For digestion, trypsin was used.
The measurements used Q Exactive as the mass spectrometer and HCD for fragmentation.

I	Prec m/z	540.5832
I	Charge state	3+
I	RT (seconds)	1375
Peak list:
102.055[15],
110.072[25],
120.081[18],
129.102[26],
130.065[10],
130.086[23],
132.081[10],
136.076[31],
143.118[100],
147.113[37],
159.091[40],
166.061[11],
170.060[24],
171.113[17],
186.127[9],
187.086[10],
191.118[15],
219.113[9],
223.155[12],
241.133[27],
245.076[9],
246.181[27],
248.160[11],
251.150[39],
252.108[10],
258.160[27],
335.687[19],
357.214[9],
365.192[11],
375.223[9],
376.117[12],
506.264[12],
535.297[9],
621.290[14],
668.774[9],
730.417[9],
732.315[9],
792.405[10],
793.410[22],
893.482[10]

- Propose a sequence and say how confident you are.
  1. AVLHNYGDEDMEVK | 99%

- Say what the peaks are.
  a2 143.118
int LH 251.150
y1 147.113
immonium Y 136.076
y2 246.181
y1-H2O 129.102
immonium H 110.072
y1-NH3 130.086
b2 171.113
immonium E 102.055
y5 621.290
int LH-CO 223.155
int EDM 376.117
y4 506.264
int LHN 365.192
int HN 252.108
y3 375.223
int DE 245.076
y6-H2O 732.315
b5 535.297
y3-H2O 357.214
y11 2+ 668.774

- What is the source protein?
  Venom factor isoform X1 (LOC106592053, A0ABM3DZ83), residues 953 to 966.

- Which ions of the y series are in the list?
  y1, y2, y3, y4, y5 and y11.

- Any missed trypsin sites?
  No site was missed.

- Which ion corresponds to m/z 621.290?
  Peak at m/z 621.290, assigned y5: the last 5 residues (DMEVK), charge 1+.